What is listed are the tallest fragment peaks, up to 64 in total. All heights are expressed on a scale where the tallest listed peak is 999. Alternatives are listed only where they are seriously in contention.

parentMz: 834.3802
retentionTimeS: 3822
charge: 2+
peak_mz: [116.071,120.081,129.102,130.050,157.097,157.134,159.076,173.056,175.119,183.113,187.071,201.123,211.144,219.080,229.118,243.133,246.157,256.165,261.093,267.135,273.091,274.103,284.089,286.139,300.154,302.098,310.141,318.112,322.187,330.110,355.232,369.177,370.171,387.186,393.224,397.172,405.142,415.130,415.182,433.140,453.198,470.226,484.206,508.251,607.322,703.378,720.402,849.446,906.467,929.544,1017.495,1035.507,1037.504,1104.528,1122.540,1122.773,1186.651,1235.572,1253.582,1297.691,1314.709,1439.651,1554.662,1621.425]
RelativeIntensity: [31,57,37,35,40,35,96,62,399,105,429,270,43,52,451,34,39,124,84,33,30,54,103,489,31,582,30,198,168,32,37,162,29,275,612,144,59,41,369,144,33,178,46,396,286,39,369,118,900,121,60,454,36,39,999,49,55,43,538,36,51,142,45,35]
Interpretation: LDGEMSEGELVDAFR
Match confidence: near certain
Modified residues: none | Precursor mass error: -3.0 ppm | Explained intensity: 86% | Bond coverage: 14 of 14 | Protein's organism: Escherichia coli | Precursor neutral mass: 1666.746 Da | Order not fixed by the main ion series: none
Interpreted peaks: 175.119 [y1]; 322.187 [y2]; 393.224 [y3]; 508.251 [y4]; 607.322 [y5]; 720.402 [y6]; 849.446 [y7]; 906.467 [y8]; 1035.507 [y9]; 1122.540 [y10]; 1253.582 [y11]; 1439.651 [y13]; 1554.662 [y14]; 229.118 [b2]; 286.139 [b3]; 415.182 [b4]; 703.378 [y6-NH3]; 1017.495 [y9-H2O]; 1104.528 [y10-H2O]; 1235.572 [y11-H2O]; 397.172 [b4-H2O]; 201.123 [a2]; 387.186 [a4]; 159.076 [internal GE-CO]; 173.056 [internal DG]; 187.071 [internal GE]; 219.080 [internal MS]; 243.133 [internal EL]; 274.103 [internal SEG]; 284.089 [internal DGE-H2O]; 300.154 [internal GEL]; 302.098 [internal DGE]; 318.112 [internal GEM]; 405.142 [internal GEMS]; 433.140 [internal DGEM]; 120.081 [immonium F]

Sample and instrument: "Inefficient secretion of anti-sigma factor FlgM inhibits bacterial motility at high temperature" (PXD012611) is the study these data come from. Derived from Escherichia coli. The study compares the proteome and transcriptome of Escherichia coli grown at 37°C and at febrile 42°C to explain why motility drops at high temperature. Proteomes were measured by data-independent acquisition, with a project-specific spectral library built from a pooled peptide sample split into high-pH fractions. Conditions of this sample: run type: fraction series; material: cells; pool: peptides of all growth temperatures (37°C and 42°C); extract: high pH reversed-phase peptide fraction. Proteolysis: trypsin. Tandem mass spectra were obtained on Q Exactive.